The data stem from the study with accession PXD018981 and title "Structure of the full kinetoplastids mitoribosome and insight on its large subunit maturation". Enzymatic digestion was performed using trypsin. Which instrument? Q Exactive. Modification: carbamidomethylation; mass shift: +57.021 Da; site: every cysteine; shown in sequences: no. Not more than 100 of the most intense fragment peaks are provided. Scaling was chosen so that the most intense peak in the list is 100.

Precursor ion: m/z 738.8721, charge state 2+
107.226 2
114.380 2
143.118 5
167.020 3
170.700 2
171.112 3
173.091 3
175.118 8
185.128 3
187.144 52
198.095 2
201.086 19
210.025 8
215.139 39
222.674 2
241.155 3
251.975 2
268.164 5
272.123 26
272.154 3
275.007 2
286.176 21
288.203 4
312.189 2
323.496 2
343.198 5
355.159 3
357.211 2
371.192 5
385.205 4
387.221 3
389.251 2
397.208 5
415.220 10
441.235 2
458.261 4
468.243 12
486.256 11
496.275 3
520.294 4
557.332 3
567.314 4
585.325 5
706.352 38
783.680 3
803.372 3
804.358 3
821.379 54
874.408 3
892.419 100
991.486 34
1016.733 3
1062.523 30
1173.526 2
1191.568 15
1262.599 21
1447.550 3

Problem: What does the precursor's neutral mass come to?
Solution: 1475.730 Da, where the mass equals 2 times (m/z − 1.00728).

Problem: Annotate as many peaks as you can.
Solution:
m/z 892.419: y8
m/z 821.379: y7
m/z 187.144: a2
m/z 215.139: b2
m/z 706.352: y6
m/z 991.486: y9
m/z 1062.523: y10
m/z 272.123: int. AEA
m/z 1262.599: y12
m/z 286.176: b3
m/z 201.086: int. AE
m/z 1191.568: y11
m/z 468.243: b5-H2O
m/z 486.256: b5
m/z 415.220: b4
m/z 175.118: y1
m/z 397.208: b4-H2O
m/z 585.325: b6
m/z 371.192: int. AEAV
m/z 268.164: b3-H2O
m/z 143.118: int. AV-CO
m/z 567.314: b6-H2O
m/z 458.261: a5
m/z 385.205: int. LAEA
m/z 520.294: y4
m/z 288.203: y2
m/z 171.112: int. AV
m/z 557.332: a6
m/z 185.128: int. LA
m/z 803.372: y7-H2O
m/z 173.091: int. AE-CO
m/z 804.358: y7-NH3
m/z 874.408: y8-H2O
m/z 387.221: a4
m/z 389.251: y3

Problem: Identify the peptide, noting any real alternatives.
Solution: TLAEAVAN(deam)GEMTLR, very high